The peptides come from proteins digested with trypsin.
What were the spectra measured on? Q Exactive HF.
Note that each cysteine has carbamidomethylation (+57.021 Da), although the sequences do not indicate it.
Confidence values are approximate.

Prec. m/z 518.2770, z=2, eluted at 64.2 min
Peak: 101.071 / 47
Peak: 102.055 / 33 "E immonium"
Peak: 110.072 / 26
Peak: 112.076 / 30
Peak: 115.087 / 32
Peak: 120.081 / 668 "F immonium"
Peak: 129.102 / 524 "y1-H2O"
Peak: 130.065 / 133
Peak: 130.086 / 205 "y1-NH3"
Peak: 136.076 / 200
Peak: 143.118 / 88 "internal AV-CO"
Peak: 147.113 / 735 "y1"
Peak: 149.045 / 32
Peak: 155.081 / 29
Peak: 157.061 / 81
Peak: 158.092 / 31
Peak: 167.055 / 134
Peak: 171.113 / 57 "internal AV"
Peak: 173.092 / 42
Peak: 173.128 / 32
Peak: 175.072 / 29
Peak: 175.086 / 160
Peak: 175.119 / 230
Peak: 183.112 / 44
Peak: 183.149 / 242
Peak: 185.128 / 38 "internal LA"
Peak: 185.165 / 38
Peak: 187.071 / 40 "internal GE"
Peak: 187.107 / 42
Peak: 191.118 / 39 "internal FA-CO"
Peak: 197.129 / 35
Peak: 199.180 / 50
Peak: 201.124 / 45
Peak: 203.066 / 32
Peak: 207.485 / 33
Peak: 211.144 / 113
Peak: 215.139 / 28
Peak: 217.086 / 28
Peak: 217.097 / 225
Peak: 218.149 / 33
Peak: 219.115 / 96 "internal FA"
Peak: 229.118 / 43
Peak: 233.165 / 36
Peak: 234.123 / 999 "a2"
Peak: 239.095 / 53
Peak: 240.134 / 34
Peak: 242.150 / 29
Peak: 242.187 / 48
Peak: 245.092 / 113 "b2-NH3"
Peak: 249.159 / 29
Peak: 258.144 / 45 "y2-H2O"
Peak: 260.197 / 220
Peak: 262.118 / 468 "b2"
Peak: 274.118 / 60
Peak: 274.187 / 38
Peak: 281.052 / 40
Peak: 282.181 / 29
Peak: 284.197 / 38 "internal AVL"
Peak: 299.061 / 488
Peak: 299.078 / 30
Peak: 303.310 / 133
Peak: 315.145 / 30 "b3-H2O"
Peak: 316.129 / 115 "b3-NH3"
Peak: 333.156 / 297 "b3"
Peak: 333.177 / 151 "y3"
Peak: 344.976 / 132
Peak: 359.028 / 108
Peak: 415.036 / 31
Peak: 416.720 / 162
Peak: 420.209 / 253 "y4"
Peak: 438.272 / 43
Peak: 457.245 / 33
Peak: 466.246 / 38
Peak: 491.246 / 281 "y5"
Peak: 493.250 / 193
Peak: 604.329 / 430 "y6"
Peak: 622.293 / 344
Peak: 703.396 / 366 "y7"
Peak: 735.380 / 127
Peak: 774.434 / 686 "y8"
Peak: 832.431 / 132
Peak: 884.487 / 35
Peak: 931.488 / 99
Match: NFAVLASGEK, very high
Formula: C46H74N12O15
Calculated mass: 1034.5397 Da
Error: -0.2 ppm
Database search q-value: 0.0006
Protein's organism: Stylophora pistillata
Observed mass: 1034.539 Da
Residues whose order the peaks leave open: N1-F2, G8-E9